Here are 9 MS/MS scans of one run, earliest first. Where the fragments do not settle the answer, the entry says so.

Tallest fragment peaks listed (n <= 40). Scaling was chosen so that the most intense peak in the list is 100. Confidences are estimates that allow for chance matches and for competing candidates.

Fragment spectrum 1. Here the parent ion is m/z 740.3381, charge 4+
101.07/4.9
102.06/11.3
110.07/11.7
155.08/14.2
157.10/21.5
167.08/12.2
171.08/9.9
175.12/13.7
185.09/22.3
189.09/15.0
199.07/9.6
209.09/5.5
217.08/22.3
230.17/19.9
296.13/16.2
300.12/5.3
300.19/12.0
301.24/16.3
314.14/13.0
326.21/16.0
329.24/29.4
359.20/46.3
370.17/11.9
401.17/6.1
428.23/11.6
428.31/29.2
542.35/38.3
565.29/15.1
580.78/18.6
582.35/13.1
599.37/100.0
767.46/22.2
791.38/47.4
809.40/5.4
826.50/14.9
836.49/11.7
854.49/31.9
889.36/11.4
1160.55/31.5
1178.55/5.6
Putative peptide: (tmt)-VVNGPASPSESTSEEPGSQPEHS(ph)PSR (90%)
Elemental formula: C116[13C]4H190N34[15N]O50P; From protein: Kinase non-catalytic C-lobe domain-containing protein 1 (Kndc1, Q0KK55)
Explained peaks:
101.07/4.9 "imm Q"
102.06/11.3 "imm E"
110.07/11.7 "imm H"
155.08/14.2 "int. GP"
157.10/21.5 "int. SP-28"
167.08/12.2 "int. SP-18"
171.08/9.9 "int. ST-18"
175.12/13.7 "y1"
185.09/22.3 "int. SP"
189.09/15.0 "int. ST"
199.07/9.6 "int. SE-18"
209.09/5.5 "?"
217.08/22.3 "int. SE"
230.17/19.9 "cleaved tag"
296.13/16.2 "int. PSE-18"
300.12/5.3 "?"
300.19/12.0 "?"
301.24/16.3 "a1"
314.14/13.0 "int. PSE"
326.21/16.0 "?"
329.24/29.4 "b1"
359.20/46.3 "y3"
370.17/11.9 "int. PGSQ"
401.17/6.1 "int. SPSE"
428.23/11.6 "y4-98"
428.31/29.2 "b2"
542.35/38.3 "b3"
565.29/15.1 "y5-98"
580.78/18.6 "y11-98(2+)"
582.35/13.1 "b4-17"
599.37/100.0 "b4"
767.46/22.2 "b6"
791.38/47.4 "y7-98"
809.40/5.4 "?"
826.50/14.9 "a7"
836.49/11.7 "b7-18"
854.49/31.9 "b7"
889.36/11.4 "y7"
1160.55/31.5 "y11-98"
1178.55/5.6 "?"

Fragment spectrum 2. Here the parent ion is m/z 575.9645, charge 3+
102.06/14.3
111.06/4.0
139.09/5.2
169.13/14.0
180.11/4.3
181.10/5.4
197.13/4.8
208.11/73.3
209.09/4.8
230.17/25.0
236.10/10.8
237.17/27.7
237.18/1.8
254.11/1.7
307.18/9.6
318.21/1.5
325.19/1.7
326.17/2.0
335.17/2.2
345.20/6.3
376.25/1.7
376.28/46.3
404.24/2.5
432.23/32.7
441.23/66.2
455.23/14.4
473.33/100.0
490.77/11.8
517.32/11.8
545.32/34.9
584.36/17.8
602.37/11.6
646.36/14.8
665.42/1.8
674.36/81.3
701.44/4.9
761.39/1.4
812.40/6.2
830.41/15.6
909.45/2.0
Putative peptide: (tmt)-DSLESS(ph)PVEPK(tmt) (98%)
Elemental formula: C66[13C]8H123N14[15N]2O28P; From protein: Ankyrin-2 (Ank2, Q8C8R3)
Explained peaks:
102.06/14.3 "imm E"
111.06/4.0 "?"
139.09/5.2 "?"
169.13/14.0 "int. PV-28"
180.11/4.3 "?"
181.10/5.4 "?"
197.13/4.8 "int. PV"
208.11/73.3 "?"
209.09/4.8 "?"
230.17/25.0 "cleaved tag"
236.10/10.8 "?"
237.17/27.7 "y2(2+)"
237.18/1.8 "?"
254.11/1.7 "?"
307.18/9.6 "?"
318.21/1.5 "?"
325.19/1.7 "?"
326.17/2.0 "int. PVE"
335.17/2.2 "?"
345.20/6.3 "b1"
376.25/1.7 "?"
376.28/46.3 "y1"
404.24/2.5 "a2"
432.23/32.7 "b2"
441.23/66.2 "?"
455.23/14.4 "?"
473.33/100.0 "y2"
490.77/11.8 "?"
517.32/11.8 "a3"
545.32/34.9 "b3"
584.36/17.8 "y3-18"
602.37/11.6 "y3"
646.36/14.8 "a4"
665.42/1.8 "?"
674.36/81.3 "b4"
701.44/4.9 "y4"
761.39/1.4 "b5"
812.40/6.2 "?"
830.41/15.6 "b6-98"
909.45/2.0 "?"

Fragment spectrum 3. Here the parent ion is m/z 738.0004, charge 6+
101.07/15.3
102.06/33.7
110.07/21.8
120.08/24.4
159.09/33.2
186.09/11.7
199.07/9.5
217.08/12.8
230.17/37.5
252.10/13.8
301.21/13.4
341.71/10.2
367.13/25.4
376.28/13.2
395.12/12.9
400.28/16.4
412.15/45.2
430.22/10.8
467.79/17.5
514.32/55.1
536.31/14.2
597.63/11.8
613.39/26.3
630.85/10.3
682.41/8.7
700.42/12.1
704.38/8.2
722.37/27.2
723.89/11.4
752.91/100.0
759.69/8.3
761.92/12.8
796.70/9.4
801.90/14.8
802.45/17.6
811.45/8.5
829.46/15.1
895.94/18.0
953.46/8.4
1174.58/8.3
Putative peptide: (tmt)-AVNVSEESEWTENS(ph)FQGGQEDGGDDK(tmt)ETHGEC(cam)K(tmt) (50%); alternatively (tmt)-AVNVSEESEWT(ph)ENSFQGGQEDGGDDK(tmt)ETHGEC(cam)K(tmt) (35%); alternatively (tmt)-AVNVSEES(ph)EWTENSFQGGQEDGGDDK(tmt)ETHGEC(cam)K(tmt) (5%)
From protein: Protein phosphatase 1E (Ppm1e, Q80TL0)
Explained peaks (first sequence):
101.07/15.3 "imm Q"
102.06/33.7 "imm E"
110.07/21.8 "imm H"
120.08/24.4 "imm F"
159.09/33.2 "imm W"
186.09/11.7 "int. QG"
199.07/9.5 "int. SE-18"
217.08/12.8 "int. SE"
230.17/37.5 "cleaved tag"
252.10/13.8 "?"
301.21/13.4 "b1"
341.71/10.2 "?"
367.13/25.4 "?"
376.28/13.2 "y1"
395.12/12.9 "?"
400.28/16.4 "b2"
412.15/45.2 "?"
430.22/10.8 "y5(2+)"
467.79/17.5 "?"
514.32/55.1 "b3"
536.31/14.2 "y2"
597.63/11.8 "y12(3+)"
613.39/26.3 "b4"
630.85/10.3 "?"
682.41/8.7 "b5-18"
700.42/12.1 "b5"
704.38/8.2 "?"
722.37/27.2 "y4"
723.89/11.4 "y8(2+)"
752.91/100.0 "?"
759.69/8.3 "y17(3+)"
761.92/12.8 "?"
796.70/9.4 "?"
801.90/14.8 "?"
802.45/17.6 "?"
811.45/8.5 "b6-18"
829.46/15.1 "b6"
895.94/18.0 "y12(2+)"
953.46/8.4 "y13(2+)"
1174.58/8.3 "b9"

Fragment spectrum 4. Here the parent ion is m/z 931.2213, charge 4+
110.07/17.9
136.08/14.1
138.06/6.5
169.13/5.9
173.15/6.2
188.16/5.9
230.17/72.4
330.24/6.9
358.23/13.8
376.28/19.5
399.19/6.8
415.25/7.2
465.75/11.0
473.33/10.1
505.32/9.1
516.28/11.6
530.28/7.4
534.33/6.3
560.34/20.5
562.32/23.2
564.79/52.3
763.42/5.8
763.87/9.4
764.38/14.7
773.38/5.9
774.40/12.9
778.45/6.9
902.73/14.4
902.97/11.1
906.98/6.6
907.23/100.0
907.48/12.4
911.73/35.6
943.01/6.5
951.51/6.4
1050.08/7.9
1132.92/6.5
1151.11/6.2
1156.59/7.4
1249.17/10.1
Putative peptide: (tmt)-QGFPDRES(ph)PVSDLTSTGLYQDK(tmt)QEEK(tmt) (90%)
Elemental formula: C150[13C]12H257N37[15N]3O57P; From protein: Microtubule-associated protein 1B (Map1b, P14873)
Explained peaks:
110.07/17.9 "?"
136.08/14.1 "imm Y"
138.06/6.5 "?"
169.13/5.9 "?"
173.15/6.2 "?"
188.16/5.9 "?"
230.17/72.4 "cleaved tag"
330.24/6.9 "a1"
358.23/13.8 "b1"
376.28/19.5 "y1"
399.19/6.8 "int. PVSD"
415.25/7.2 "b2"
465.75/11.0 "b6(2+)"
473.33/10.1 "?"
505.32/9.1 "y2"
516.28/11.6 "?"
530.28/7.4 "b7(2+)"
534.33/6.3 "a3"
560.34/20.5 "y5(2+)"
562.32/23.2 "b3"
564.79/52.3 "b8-98(2+)"
763.42/5.8 "y8(2+)"
763.87/9.4 "?"
764.38/14.7 "?"
773.38/5.9 "?"
774.40/12.9 "b5"
778.45/6.9 "?"
902.73/14.4 "?"
902.97/11.1 "?"
906.98/6.6 "?"
907.23/100.0 "?"
907.48/12.4 "?"
911.73/35.6 "?"
943.01/6.5 "?"
951.51/6.4 "?"
1050.08/7.9 "?"
1132.92/6.5 "?"
1151.11/6.2 "?"
1156.59/7.4 "?"
1249.17/10.1 "?"

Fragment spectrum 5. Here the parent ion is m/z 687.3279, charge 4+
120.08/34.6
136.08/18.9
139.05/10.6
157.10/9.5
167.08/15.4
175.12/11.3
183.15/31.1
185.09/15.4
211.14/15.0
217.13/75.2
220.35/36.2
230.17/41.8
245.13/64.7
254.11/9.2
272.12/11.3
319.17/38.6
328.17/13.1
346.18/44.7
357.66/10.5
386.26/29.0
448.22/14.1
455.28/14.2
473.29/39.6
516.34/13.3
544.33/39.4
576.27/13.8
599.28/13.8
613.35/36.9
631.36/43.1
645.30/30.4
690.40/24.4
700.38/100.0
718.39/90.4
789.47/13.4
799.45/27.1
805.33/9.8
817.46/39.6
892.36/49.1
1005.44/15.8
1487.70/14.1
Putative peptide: (tmt)-GVSASSVPFTPSSPLLSC(cam)S(ph)QEGSR (98%)
Elemental formula: C110[13C]4H186N30[15N]O43PS; From protein: ARF GTPase-activating protein GIT1 (Git1, Q68FF6)
Explained peaks:
120.08/34.6 "imm F"
136.08/18.9 "?"
139.05/10.6 "?"
157.10/9.5 "int. PS-28"
167.08/15.4 "int. PS-18"
175.12/11.3 "y1"
183.15/31.1 "int. PL-28"
185.09/15.4 "int. PS"
211.14/15.0 "int. PL"
217.13/75.2 "int. PF-28"
220.35/36.2 "?"
230.17/41.8 "cleaved tag"
245.13/64.7 "int. PF"
254.11/9.2 "int. PSS-18"
272.12/11.3 "int. PSS"
319.17/38.6 "y3"
328.17/13.1 "int. PFT-18"
346.18/44.7 "int. PFT"
357.66/10.5 "?"
386.26/29.0 "b2"
448.22/14.1 "y4"
455.28/14.2 "b3-18"
473.29/39.6 "b3"
516.34/13.3 "a4"
544.33/39.4 "b4"
576.27/13.8 "y5"
599.28/13.8 "?"
613.35/36.9 "b5-18"
631.36/43.1 "b5"
645.30/30.4 "y6-98"
690.40/24.4 "a6"
700.38/100.0 "b6-18"
718.39/90.4 "b6"
789.47/13.4 "a7"
799.45/27.1 "b7-18"
805.33/9.8 "y7-98"
817.46/39.6 "b7"
892.36/49.1 "y8-98"
1005.44/15.8 "y9-98"
1487.70/14.1 "?"

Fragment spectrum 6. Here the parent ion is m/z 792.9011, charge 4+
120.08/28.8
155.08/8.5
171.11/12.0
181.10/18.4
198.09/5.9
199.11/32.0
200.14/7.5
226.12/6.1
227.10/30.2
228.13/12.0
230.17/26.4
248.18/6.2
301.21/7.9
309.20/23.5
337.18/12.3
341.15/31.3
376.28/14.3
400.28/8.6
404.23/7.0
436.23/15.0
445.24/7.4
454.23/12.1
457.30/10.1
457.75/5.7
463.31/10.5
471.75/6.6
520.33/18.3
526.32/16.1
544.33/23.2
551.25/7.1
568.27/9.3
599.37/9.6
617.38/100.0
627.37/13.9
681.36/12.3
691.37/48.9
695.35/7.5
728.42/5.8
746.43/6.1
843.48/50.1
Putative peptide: (tmt)-AVGSM(ox)PT(ph)AGSAGSVPENLNLFPEPGSK(tmt) (60%); alternatively (tmt)-AVGSM(ox)PTAGS(ph)AGSVPENLNLFPEPGSK(tmt) (15%); alternatively (tmt)-AVGSM(ox)PTAGSAGS(ph)VPENLNLFPEPGSK(tmt) (10%)
From protein: Stromal membrane-associated protein 2 (Smap2, Q7TN29)
Explained peaks (first sequence):
120.08/28.8 "imm F"
155.08/8.5 "int. PG"
171.11/12.0 "?"
181.10/18.4 "?"
198.09/5.9 "?"
199.11/32.0 "int. PE-28"
200.14/7.5 "int. NL-28"
226.12/6.1 "?"
227.10/30.2 "int. PE"
228.13/12.0 "int. NL"
230.17/26.4 "cleaved tag"
248.18/6.2 "?"
301.21/7.9 "b1"
309.20/23.5 "y4(2+)"
337.18/12.3 "?"
341.15/31.3 "int. PEN"
376.28/14.3 "y1"
400.28/8.6 "b2"
404.23/7.0 "?"
436.23/15.0 "?"
445.24/7.4 "?"
454.23/12.1 "int. PENL"
457.30/10.1 "b3"
457.75/5.7 "?"
463.31/10.5 "y2"
471.75/6.6 "?"
520.33/18.3 "y3"
526.32/16.1 "b4-18"
544.33/23.2 "b4"
551.25/7.1 "?"
568.27/9.3 "int. PENLN"
599.37/9.6 "y4-18"
617.38/100.0 "y4"
627.37/13.9 "b5-64"
681.36/12.3 "int. PENLNL"
691.37/48.9 "b5"
695.35/7.5 "?"
728.42/5.8 "y5-18"
746.43/6.1 "y5"
843.48/50.1 "y6"

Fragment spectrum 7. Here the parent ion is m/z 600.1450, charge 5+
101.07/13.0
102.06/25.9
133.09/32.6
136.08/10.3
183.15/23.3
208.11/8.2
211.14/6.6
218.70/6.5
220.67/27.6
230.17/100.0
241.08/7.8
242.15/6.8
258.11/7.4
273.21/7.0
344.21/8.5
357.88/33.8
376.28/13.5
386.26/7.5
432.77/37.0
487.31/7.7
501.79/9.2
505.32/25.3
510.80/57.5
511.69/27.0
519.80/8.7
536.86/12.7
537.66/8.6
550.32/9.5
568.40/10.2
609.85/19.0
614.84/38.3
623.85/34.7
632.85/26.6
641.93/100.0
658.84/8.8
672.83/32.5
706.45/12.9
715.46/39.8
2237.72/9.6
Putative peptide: (tmt)-NYK(tmt)SS(ph)PEIQEPIK(tmt)PLEK(tmt) (90%); alternatively (tmt)-NYK(tmt)S(ph)SPEIQEPIK(tmt)PLEK(tmt) (5%)
Elemental formula: C122[13C]16H227N26[15N]4O40P; From protein: RAB11-binding protein RELCH (Relch, Q148V7)
Explained peaks (first sequence):
101.07/13.0 "imm Q"
102.06/25.9 "imm E"
133.09/32.6 "?"
136.08/10.3 "imm Y"
183.15/23.3 "int. PI-28"
208.11/8.2 "?"
211.14/6.6 "int. PI"
218.70/6.5 "?"
220.67/27.6 "?"
230.17/100.0 "cleaved tag"
241.08/7.8 "?"
242.15/6.8 "int. IQ"
258.11/7.4 "int. QE"
273.21/7.0 "?"
344.21/8.5 "b1"
357.88/33.8 "?"
376.28/13.5 "y1"
386.26/7.5 "?"
432.77/37.0 "b3(2+)"
487.31/7.7 "y2-18"
501.79/9.2 "?"
505.32/25.3 "y2"
510.80/57.5 "b5-98(2+)"
511.69/27.0 "?"
519.80/8.7 "?"
536.86/12.7 "y5(2+)"
537.66/8.6 "?"
550.32/9.5 "?"
568.40/10.2 "int. PIK(tmt)"
609.85/19.0 "?"
614.84/38.3 "?"
623.85/34.7 "b7-98(2+)"
632.85/26.6 "?"
641.93/100.0 "y7(2+)"
658.84/8.8 "?"
672.83/32.5 "b7(2+)"
706.45/12.9 "y8(2+)"
715.46/39.8 "y4"
2237.72/9.6 "?"

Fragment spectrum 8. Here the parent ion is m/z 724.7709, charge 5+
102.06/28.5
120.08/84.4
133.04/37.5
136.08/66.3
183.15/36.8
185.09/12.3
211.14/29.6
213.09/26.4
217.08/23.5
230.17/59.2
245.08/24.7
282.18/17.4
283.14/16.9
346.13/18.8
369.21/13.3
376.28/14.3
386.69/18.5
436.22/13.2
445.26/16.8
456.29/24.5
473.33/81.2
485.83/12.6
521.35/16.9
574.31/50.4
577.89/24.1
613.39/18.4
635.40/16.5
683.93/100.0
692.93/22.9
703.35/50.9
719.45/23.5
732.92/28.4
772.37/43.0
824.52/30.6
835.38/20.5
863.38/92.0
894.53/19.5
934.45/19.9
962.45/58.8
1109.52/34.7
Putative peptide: (tmt)-AGSEEC(cam)VFYTDEVASPLAPDLAK(tmt)AS(ph)PK(tmt) (99%)
Elemental formula: C149[13C]12H255N33[15N]3O53PS; From protein: Protein MTSS 2 (Mtss2, Q6P9S0)
Explained peaks:
102.06/28.5 "imm E"
120.08/84.4 "imm F"
133.04/37.5 "imm C(cam)"
136.08/66.3 "imm Y"
183.15/36.8 "int. PL-28"
185.09/12.3 "int. SP"
211.14/29.6 "int. PL"
213.09/26.4 "int. PD"
217.08/23.5 "int. SE"
230.17/59.2 "cleaved tag"
245.08/24.7 "int. DE"
282.18/17.4 "int. PLA"
283.14/16.9 "?"
346.13/18.8 "int. SEE"
369.21/13.3 "int. ASPL"
376.28/14.3 "y1"
386.69/18.5 "?"
436.22/13.2 "?"
445.26/16.8 "b3"
456.29/24.5 "?"
473.33/81.2 "y2"
485.83/12.6 "y5-98(2+)"
521.35/16.9 "y6-98(2+)"
574.31/50.4 "b4"
577.89/24.1 "y7-98(2+)"
613.39/18.4 "y4-98"
635.40/16.5 "y8-98(2+)"
683.93/100.0 "y9-98(2+)"
692.93/22.9 "?"
703.35/50.9 "b5"
719.45/23.5 "y10-98(2+)"
732.92/28.4 "y9(2+)"
772.37/43.0 "?"
824.52/30.6 "y12-98(2+)"
835.38/20.5 "a6"
863.38/92.0 "b6"
894.53/19.5 "?"
934.45/19.9 "a7"
962.45/58.8 "b7"
1109.52/34.7 "b8"

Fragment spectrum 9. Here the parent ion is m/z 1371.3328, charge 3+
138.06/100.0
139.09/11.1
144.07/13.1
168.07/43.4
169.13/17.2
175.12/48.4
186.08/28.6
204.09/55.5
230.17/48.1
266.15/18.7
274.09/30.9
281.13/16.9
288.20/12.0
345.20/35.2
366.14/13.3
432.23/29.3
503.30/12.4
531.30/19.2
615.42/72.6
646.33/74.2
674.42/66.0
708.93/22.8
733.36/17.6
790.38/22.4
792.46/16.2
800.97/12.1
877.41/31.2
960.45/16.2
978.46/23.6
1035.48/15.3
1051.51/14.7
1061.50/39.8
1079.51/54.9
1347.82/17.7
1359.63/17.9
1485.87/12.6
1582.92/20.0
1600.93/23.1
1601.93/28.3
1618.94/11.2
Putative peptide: (tmt)-DSVDSGSTTPNS(ph)PVSESALC(cam)IPSS(ph)PK(tmt)YDTLIIR (70%); alternatively (tmt)-DSVDSGSTTPNSPVSES(ph)ALC(cam)IPSS(ph)PK(tmt)YDTLIIR (10%); alternatively (tmt)-DSVDSGSTTPNSPVS(ph)ESALC(cam)IPSS(ph)PK(tmt)YDTLIIR (10%)
From protein: Metabotropic glutamate receptor 5 (Grm5, Q3UVX5)
Explained peaks (first sequence):
138.06/100.0 "?"
139.09/11.1 "?"
144.07/13.1 "?"
168.07/43.4 "?"
169.13/17.2 "?"
175.12/48.4 "y1"
186.08/28.6 "?"
204.09/55.5 "?"
230.17/48.1 "cleaved tag"
266.15/18.7 "?"
274.09/30.9 "?"
281.13/16.9 "?"
288.20/12.0 "y2"
345.20/35.2 "b1"
366.14/13.3 "?"
432.23/29.3 "b2"
503.30/12.4 "a3"
531.30/19.2 "b3"
615.42/72.6 "y5"
646.33/74.2 "b4"
674.42/66.0 "y9(2+)"
708.93/22.8 "y10-98(2+)"
733.36/17.6 "b5"
790.38/22.4 "b6"
792.46/16.2 "?"
800.97/12.1 "y12-98(2+)"
877.41/31.2 "b7"
960.45/16.2 "b8-18"
978.46/23.6 "b8"
1035.48/15.3 "?"
1051.51/14.7 "a9"
1061.50/39.8 "b9-18"
1079.51/54.9 "b9"
1347.82/17.7 "y9"
1359.63/17.9 "b12-98"
1485.87/12.6 "?"
1582.92/20.0 "?"
1600.93/23.1 "y12-98"
1601.93/28.3 "y12-98 M+1"
1618.94/11.2 "?"

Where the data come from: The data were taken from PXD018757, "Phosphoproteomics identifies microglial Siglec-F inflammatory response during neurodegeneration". The sample originates from Mus musculus. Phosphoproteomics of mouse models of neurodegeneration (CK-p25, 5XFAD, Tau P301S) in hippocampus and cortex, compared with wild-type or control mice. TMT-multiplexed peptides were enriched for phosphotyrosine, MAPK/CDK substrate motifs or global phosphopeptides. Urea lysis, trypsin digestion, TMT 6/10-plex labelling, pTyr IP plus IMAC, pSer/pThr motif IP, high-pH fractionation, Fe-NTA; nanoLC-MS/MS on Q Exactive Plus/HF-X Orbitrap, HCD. The sample: method: TMT labelled, phosphopeptide enrichment, LC-MS/MS. enzyme=trypsin. Peptides were fragmented with HCD.